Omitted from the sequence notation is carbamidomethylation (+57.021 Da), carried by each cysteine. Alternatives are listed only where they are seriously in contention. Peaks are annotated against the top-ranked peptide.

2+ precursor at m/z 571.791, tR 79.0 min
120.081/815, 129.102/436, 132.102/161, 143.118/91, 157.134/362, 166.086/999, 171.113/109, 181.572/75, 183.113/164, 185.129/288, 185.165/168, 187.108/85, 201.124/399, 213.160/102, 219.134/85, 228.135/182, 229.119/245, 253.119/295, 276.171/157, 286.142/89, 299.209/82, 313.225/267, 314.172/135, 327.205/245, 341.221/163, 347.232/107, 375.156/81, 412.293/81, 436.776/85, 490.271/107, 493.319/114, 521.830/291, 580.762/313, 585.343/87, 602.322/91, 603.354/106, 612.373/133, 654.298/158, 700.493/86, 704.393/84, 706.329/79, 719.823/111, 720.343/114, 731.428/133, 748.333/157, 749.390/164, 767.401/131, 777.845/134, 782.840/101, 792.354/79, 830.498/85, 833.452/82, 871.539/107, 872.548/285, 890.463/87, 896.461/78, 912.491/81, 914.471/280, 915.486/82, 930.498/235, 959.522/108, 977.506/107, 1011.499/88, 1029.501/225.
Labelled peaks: 166.086: y1 +F | 253.119: y2 +S | 767.401: y7 | 914.471: y8 +F | 1029.501: y9 +D | 229.119: b2 +LD | 603.354: b5 +FKV | 704.393: b6 +T | 833.452: b7 +E | 890.463: b8 +G | 977.506: b9 +S | 749.390: y7-H2O | 896.461: y8-H2O | 1011.499: y9-H2O | 585.343: b5-H2O | 201.124: a2 | 375.156: internal TEGS | 490.271: internal DFKV | 120.081: immonium F
Candidate peptides:
#1 LDFKVTEGSF 99%
Mods: none
Molecular formula: C53H79N11O17
Bond coverage: 8 of 9
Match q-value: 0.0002
Order not shown by the fragments: K4-V5

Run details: Species: Homo sapiens. Protease used: chymotrypsin. Fragment spectra were generated by HCD and measured on Orbitrap Eclipse.